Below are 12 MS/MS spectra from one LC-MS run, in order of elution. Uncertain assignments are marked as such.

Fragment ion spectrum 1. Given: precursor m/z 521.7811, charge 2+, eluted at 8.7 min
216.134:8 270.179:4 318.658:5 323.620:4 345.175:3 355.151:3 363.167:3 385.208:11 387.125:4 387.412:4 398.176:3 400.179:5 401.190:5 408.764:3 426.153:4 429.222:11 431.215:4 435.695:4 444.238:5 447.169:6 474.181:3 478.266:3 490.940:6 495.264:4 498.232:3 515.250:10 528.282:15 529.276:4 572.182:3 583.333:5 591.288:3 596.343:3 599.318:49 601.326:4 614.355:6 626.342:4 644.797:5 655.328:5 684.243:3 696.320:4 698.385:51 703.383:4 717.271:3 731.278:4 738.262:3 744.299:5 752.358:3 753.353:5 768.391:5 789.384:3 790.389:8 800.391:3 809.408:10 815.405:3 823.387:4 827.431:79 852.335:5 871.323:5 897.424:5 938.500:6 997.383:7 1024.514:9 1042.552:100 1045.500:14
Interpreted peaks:
m/z 528.282: y(5)+
m/z 599.318: y(6)+ +A
m/z 698.385: y(7)+ +V
m/z 827.431: y(8)+ +E
m/z 478.266: y(9)++ +K
m/z 216.134: b(2)+ +SK
m/z 345.175: b(3)+ +E
m/z 444.238: b(4)+ +V
m/z 614.355: b(6)+ +AV
m/z 768.391: b(8)+ +N[-17.0265]G
m/z 809.408: y(8)-H2O+
m/z 938.500: y(9)-NH3+
m/z 596.343: b(6)-H2O+
m/z 1042.552: precursor+
Best candidate: SKEVAVN[-17.0265]GQK (confidence 65%); alternatively SKEVAVNGQ[-17.0265]K (confidence 5%)

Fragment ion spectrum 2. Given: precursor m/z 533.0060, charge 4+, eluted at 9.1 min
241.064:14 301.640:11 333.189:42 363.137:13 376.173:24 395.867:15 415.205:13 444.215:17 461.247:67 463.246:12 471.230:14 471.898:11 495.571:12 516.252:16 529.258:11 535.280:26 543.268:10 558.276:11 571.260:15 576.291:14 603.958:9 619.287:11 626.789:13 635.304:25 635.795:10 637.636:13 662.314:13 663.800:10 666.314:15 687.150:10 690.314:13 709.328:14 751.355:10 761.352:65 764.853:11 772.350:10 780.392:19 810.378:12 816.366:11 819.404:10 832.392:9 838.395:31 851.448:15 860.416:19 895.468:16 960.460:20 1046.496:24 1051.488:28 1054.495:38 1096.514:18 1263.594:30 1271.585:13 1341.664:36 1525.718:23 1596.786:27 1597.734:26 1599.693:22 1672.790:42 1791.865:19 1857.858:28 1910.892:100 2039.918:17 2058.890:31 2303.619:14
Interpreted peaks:
m/z 333.189: y(3)+ +GTR
m/z 461.247: y(4)+ +Q
m/z 761.352: y(7)+ +NDA
m/z 860.416: y(8)+ +V
m/z 1054.495: y(10)+ +HG
m/z 571.260: y(11)++ +S
m/z 1341.664: y(13)+ +TV
m/z 1672.790: y(16)+ +HGH
m/z 558.276: y(16)+++
m/z 603.958: y(17)+++ +H
m/z 1910.892: y(18)+ +T
m/z 637.636: y(18)+++
m/z 635.304: b(12)++
m/z 1597.734: b(15)+ +VND
m/z 444.215: y(4)-NH3+
m/z 662.314: y(13)-H2O++
m/z 1791.865: y(17)-H2O+
m/z 2039.918: y(19)-H2O+
m/z 529.258: b(10)-H2O++
m/z 376.173: internal THH
Best candidate: AFTHHGHTVSHGVNDAQGTR (confidence 99%)
PTMs: none | Chemical formula: C89H133N33O29 | Theoretical neutral mass: 2127.9947 Da | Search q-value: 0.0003 | Organism: Flavobacterium johnsoniae

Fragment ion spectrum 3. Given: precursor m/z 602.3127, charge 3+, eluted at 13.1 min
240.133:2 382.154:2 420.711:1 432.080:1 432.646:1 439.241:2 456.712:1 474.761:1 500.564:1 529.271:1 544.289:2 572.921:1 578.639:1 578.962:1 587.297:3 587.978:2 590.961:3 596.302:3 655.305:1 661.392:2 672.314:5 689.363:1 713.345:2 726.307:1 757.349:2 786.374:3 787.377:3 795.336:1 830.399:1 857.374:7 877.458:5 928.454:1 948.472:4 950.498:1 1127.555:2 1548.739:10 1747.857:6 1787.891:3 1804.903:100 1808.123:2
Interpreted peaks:
m/z 661.392: y(6)+
m/z 877.458: y(8)+ +TD
m/z 439.241: y(8)++
m/z 474.761: y(9)++ +A
m/z 1548.739: y(15)+
m/z 786.374: b(7)+
m/z 928.454: b(9)+ +AA
m/z 240.133: b(2)-NH3+
m/z 655.305: b(6)-NH3+
m/z 596.302: precursor-H2O+++
m/z 1804.903: precursor+
Best candidate: AK[+57.0215]DATQNAATDVKDATK (confidence 30%); alternatively [+57.0215]-AKDATQNAATDVKDATK (confidence 5%)

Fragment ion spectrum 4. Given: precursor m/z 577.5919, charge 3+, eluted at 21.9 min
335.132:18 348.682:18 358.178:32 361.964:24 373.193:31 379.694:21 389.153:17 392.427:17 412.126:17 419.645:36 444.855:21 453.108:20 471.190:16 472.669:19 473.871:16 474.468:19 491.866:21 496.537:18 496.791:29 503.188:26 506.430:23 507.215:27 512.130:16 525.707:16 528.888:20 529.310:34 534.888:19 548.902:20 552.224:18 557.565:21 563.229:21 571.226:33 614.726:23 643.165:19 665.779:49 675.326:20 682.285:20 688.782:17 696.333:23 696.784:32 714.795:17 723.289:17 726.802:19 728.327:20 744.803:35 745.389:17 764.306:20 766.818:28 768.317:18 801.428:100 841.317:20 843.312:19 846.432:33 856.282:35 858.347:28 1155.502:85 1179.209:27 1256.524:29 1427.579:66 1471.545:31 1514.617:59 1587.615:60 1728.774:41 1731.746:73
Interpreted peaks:
m/z 529.310: y(4)+
m/z 745.389: y(6)+ +TD
m/z 373.193: y(6)++
m/z 846.432: y(7)+ +T
m/z 766.818: y(13)++
m/z 665.779: b(12)++
m/z 1427.579: b(13)+ +P
m/z 1514.617: y(13)-H2O+
Best candidate: VVNGYDAITTDKPER with an iron(III) ion in place of three protons (+52.911 Da) (unlocalised) (confidence 40%)

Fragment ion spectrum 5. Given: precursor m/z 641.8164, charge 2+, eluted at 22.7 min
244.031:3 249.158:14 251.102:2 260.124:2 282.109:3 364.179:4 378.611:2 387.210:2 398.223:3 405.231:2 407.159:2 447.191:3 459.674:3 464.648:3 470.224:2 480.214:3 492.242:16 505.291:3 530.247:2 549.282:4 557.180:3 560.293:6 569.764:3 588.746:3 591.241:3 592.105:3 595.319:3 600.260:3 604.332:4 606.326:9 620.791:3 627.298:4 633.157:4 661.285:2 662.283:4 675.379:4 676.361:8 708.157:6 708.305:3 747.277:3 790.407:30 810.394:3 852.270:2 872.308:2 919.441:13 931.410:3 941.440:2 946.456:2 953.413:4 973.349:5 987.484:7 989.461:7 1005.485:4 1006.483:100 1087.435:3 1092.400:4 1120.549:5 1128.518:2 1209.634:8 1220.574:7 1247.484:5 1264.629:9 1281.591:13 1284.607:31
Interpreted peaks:
m/z 492.242: y(4)+
m/z 676.361: y(6)+ +AL
m/z 790.407: y(7)+ +N
m/z 919.441: y(8)+ +E
m/z 1006.483: y(9)+ +S
m/z 560.293: y(10)++ +I
m/z 989.461: y(9)-NH3+
m/z 661.285: b(6)-NH3+
m/z 249.158: a(2)+
Best candidate: YISENALSTQ[+0.9840]R (confidence 95%)
PTMs: deamidation on Q10 | Chemical formula: C54H87N15O21 | Theoretical neutral mass: 1281.6201 Da | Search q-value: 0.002 | Organism: Flavobacterium johnsoniae

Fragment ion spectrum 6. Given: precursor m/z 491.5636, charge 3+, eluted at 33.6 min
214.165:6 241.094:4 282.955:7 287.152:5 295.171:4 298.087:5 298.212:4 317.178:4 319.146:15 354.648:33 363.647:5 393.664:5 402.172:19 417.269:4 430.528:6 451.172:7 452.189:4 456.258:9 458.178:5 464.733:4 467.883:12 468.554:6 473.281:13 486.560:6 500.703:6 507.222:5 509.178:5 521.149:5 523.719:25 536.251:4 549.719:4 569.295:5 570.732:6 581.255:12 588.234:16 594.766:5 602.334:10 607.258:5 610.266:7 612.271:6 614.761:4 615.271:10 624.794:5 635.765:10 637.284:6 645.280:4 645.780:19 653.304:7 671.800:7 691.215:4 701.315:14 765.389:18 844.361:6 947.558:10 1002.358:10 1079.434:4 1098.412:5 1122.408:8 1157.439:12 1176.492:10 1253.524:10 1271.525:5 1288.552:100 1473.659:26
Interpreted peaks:
m/z 473.281: y(4)+
m/z 602.334: y(5)+ +E
m/z 765.389: y(6)+ +Y
m/z 523.719: y(9)++ +AGD[+37.9559]
m/z 588.234: y(10)++ +E
m/z 1288.552: y(11)+ +L
m/z 701.315: y(12)++ +L
m/z 467.883: y(12)+++
m/z 298.212: b(3)+ +ALL
m/z 456.258: y(4)-NH3+
m/z 451.172: y(7)-NH3++
m/z 1271.525: y(11)-NH3+
m/z 635.765: y(11)-H2O++
Best candidate: ALLEAGDYEGLQR with a potassium ion in place of a proton (+37.956 Da) (unlocalised) (confidence 90%)
Organism: Flavobacterium johnsoniae

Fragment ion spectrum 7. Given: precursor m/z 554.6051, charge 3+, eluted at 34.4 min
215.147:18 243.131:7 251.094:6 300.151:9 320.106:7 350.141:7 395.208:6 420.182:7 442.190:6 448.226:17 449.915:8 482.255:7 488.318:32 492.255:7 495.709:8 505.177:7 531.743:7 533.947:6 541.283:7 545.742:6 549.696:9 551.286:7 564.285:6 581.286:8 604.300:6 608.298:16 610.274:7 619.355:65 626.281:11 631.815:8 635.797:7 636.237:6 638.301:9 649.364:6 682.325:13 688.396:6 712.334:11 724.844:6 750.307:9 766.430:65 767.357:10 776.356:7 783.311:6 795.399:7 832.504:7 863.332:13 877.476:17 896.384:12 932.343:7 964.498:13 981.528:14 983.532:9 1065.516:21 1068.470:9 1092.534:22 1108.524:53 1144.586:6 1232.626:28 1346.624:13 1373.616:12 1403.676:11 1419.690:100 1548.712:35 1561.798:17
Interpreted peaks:
m/z 488.318: y(4)+
m/z 619.355: y(5)+ +M
m/z 766.430: y(6)+ +F
m/z 981.528: y(8)+ +SQ
m/z 1144.586: y(9)+ +Y
m/z 1419.690: y(12)+ +GMS
m/z 1548.712: y(13)+ +E
m/z 243.131: b(2)+ +LE
m/z 300.151: b(3)+ +G
m/z 896.384: b(8)+
m/z 877.476: y(7)-NH3+
m/z 964.498: y(8)-NH3+
m/z 482.255: y(8)-H2O++
m/z 564.285: y(9)-NH3++
m/z 750.307: b(7)-H2O+
Best candidate: LEGMSYSQFMGK[+57.0215]VK (confidence 65%); alternatively LEGMSYSQFMGKVK[+57.0215] (confidence 5%)

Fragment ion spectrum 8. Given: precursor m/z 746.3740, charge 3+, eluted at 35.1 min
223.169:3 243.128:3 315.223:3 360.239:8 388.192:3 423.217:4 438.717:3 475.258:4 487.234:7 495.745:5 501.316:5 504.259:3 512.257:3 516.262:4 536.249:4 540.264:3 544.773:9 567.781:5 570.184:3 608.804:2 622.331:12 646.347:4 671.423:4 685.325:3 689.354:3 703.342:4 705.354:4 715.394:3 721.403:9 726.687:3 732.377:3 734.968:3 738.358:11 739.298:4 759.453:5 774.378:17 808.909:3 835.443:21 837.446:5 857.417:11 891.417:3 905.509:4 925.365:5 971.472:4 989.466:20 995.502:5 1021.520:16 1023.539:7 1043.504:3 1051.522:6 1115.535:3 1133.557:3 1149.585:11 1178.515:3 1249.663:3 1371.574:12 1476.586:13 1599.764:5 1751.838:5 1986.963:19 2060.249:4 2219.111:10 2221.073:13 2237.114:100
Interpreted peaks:
m/z 360.239: y(2)+ +K[+57.0215]R
m/z 475.258: y(3)+ +D
m/z 622.331: y(4)+ +F
m/z 721.403: y(5)+ +V
m/z 835.443: y(6)+ +N
m/z 1021.520: y(7)+ +W
m/z 1149.585: y(8)+ +Q
m/z 732.377: y(11)++ +TNV
m/z 1986.963: y(16)+
m/z 703.342: b(6)+
m/z 774.378: b(7)+ +A
m/z 989.466: b(9)+ +TN
m/z 544.773: b(10)++ +V
m/z 608.804: b(11)++ +Q
m/z 685.325: b(6)-H2O+
m/z 857.417: b(8)-H2O+
m/z 971.472: b(9)-H2O+
m/z 536.249: b(10)-NH3++
m/z 2237.114: precursor+
Best candidate: HLTSTYATNVQWNVFDK[+57.0215]R (confidence 75%)

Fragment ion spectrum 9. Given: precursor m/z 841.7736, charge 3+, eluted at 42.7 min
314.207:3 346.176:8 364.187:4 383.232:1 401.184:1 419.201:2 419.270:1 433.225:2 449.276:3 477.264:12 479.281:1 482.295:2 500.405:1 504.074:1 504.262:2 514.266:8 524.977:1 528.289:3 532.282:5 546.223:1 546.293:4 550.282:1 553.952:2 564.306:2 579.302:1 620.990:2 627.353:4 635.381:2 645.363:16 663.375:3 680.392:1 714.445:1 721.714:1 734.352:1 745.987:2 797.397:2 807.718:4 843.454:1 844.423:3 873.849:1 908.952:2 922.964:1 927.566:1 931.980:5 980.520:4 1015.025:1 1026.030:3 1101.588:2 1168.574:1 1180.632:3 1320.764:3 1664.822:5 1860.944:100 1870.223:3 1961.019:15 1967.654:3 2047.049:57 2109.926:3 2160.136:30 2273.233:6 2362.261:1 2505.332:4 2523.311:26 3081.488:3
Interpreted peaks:
m/z 546.293: y(5)+
m/z 579.302: y(11)++
m/z 797.397: y(15)++
m/z 1664.822: y(16)+ +A
m/z 1860.944: y(18)+ +PV
m/z 980.520: y(19)++ +V
m/z 2047.049: y(20)+ +S
m/z 2160.136: y(21)+ +L
m/z 2273.233: y(22)+ +I
m/z 1180.632: y(23)++ +S
m/z 364.187: b(3)+ +YSI
m/z 477.264: b(4)+ +L
m/z 564.306: b(5)+ +S
m/z 663.375: b(6)+ +V
m/z 1015.025: y(20)-H2O++
m/z 346.176: b(3)-H2O+
m/z 645.363: b(6)-H2O+
m/z 1961.019: b(19)-NH3+
m/z 449.276: a(4)+
m/z 635.381: a(6)+
m/z 2523.311: precursor+
m/z 314.207: internal SIL
m/z 383.232: internal SVPV
Best candidate: YSILSVPVASTFTPSK[+57.0215]GNAQGVDK (confidence 30%)

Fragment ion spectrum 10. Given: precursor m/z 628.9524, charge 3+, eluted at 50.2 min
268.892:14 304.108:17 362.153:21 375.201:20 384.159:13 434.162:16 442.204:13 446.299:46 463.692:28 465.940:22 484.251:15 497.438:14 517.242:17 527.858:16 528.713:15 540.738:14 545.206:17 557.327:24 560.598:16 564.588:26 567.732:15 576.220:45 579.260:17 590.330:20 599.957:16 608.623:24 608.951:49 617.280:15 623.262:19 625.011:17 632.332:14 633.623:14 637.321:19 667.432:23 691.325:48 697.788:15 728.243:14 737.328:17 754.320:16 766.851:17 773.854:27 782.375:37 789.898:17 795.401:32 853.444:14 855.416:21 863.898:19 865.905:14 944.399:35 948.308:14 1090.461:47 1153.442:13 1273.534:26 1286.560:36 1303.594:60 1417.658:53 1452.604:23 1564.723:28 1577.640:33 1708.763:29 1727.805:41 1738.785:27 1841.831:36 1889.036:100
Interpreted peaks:
m/z 446.299: y(4)+
m/z 1090.461: y(9)+
m/z 1303.594: y(11)+ +NV
m/z 782.375: y(13)++ +FI
m/z 863.898: y(14)++ +Y
m/z 795.401: b(7)+
m/z 1738.785: b(15)+
m/z 557.327: y(5)-H2O+
m/z 463.692: y(8)-NH3++
m/z 1286.560: y(11)-NH3+
m/z 773.854: y(13)-NH3++
m/z 1708.763: y(14)-H2O+
m/z 375.201: internal FIN
Best candidate: GTYFINVFDNDELVSK and an aluminium ion in place of three protons (+23.958 Da), position not fixed by the fragments (confidence 30%)

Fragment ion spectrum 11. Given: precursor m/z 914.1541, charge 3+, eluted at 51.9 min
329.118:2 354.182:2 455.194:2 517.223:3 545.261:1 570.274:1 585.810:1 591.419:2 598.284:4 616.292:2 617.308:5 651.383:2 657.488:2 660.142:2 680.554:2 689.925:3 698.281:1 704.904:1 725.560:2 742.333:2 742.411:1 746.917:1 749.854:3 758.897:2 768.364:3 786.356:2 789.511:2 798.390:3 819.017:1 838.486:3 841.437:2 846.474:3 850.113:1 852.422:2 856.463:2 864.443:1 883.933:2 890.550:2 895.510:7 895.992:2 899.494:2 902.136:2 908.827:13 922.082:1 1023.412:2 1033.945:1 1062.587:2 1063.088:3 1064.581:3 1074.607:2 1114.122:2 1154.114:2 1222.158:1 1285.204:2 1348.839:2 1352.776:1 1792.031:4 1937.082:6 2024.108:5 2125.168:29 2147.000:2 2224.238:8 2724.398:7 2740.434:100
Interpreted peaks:
m/z 798.390: y(8)+
m/z 895.510: y(17)++
m/z 1937.082: y(18)+ +F
m/z 2024.108: y(19)+ +S
m/z 2125.168: y(20)+ +T
m/z 1063.088: y(20)++
m/z 2224.238: y(21)+ +V
m/z 517.223: b(5)+
m/z 616.292: b(6)+ +V
m/z 598.284: b(6)-H2O+
m/z 786.356: b(8)-H2O+
m/z 2740.434: precursor+
Best candidate: TAENTVTSFPLVQIAEIKPPVDAN[+0.9840]GK (confidence 45%)

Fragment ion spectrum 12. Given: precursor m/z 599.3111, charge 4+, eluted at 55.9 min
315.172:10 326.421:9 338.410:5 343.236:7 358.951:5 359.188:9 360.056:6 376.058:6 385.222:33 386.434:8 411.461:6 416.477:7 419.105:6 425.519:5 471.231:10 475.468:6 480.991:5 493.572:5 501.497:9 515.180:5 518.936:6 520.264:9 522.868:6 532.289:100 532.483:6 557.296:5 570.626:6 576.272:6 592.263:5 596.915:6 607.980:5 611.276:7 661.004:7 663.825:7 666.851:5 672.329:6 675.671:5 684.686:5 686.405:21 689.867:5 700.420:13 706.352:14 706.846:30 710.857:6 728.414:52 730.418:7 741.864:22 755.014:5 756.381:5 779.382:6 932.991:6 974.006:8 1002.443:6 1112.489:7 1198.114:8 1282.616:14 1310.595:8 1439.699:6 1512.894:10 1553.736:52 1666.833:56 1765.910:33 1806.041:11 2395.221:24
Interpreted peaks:
m/z 343.236: y(3)+ +VPK
m/z 686.405: y(6)+ +ITE
m/z 706.352: y(13)++
m/z 741.864: y(14)++ +A
m/z 1553.736: y(15)+ +A
m/z 1666.833: y(16)+ +L
m/z 1765.910: y(17)+ +V
m/z 385.222: b(3)+ +RLD
m/z 532.289: b(4)+ +F
m/z 315.172: b(5)++ +P
m/z 728.414: b(6)+ +V
m/z 700.420: a(6)+
Best candidate: RLDFPVLAAPAVTFGDITEVPK with a calcium ion in place of two protons (+37.947 Da) (unlocalised) (confidence 40%)

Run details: The sample under study is from Flavobacterium johnsoniae. Proteolysis was carried out with trypsin. Spectra were acquired on timsTOF Pro.